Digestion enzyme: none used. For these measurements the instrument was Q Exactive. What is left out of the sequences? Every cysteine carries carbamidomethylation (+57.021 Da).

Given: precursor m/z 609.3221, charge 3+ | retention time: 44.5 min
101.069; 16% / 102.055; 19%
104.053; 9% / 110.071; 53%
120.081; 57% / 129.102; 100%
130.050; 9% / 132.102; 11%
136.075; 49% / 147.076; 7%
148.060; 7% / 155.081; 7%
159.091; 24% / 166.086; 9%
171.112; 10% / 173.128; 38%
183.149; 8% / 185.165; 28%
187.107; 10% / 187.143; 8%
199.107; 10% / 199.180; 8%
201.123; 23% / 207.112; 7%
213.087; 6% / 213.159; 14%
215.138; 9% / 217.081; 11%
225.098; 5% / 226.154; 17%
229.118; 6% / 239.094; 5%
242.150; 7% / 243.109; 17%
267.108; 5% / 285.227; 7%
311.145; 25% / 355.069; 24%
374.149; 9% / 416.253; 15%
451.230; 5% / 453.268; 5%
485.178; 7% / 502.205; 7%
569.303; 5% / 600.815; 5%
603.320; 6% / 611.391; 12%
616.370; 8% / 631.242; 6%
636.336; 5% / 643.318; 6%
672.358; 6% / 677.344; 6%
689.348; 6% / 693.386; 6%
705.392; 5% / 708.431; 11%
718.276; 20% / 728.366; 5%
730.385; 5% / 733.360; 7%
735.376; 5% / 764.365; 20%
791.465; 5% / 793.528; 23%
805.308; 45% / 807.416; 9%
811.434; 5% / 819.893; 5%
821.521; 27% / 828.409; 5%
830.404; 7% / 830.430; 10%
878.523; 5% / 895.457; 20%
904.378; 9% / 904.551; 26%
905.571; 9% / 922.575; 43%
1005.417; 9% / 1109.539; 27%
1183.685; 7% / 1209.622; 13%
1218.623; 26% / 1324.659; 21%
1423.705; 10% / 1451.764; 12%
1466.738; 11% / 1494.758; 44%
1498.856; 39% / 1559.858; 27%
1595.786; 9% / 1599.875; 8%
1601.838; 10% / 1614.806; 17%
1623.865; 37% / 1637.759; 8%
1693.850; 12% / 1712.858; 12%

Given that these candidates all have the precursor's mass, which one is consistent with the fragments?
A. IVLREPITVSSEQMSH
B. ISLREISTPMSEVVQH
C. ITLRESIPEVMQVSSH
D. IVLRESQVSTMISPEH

Best fit: A
Matches among the b and y ions: 15 for A, 2 for B, 3 for C and 4 for D.

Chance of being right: 99%
Explained peaks: 101.069 Imm-Q, 102.055 Imm-E, 104.053 Imm-M, 110.071 Imm-H, 185.165 a2, 213.159 b2, 225.098 y2-H2O, 243.109 y2, 374.149 y3, 453.268 b8-NH3++, 485.178 y4-NH3, 502.205 y4, 603.320 precursor-H2O+++, 611.391 b5, 631.242 y5, 708.431 b6, 718.276 y6, 793.528 a7, 805.308 y7, 807.416 y14++, 821.521 b7, 904.378 y8, 904.551 b8-H2O, 922.575 b8, 1005.417 y9, 1595.786 y14-H2O, 1712.858 y15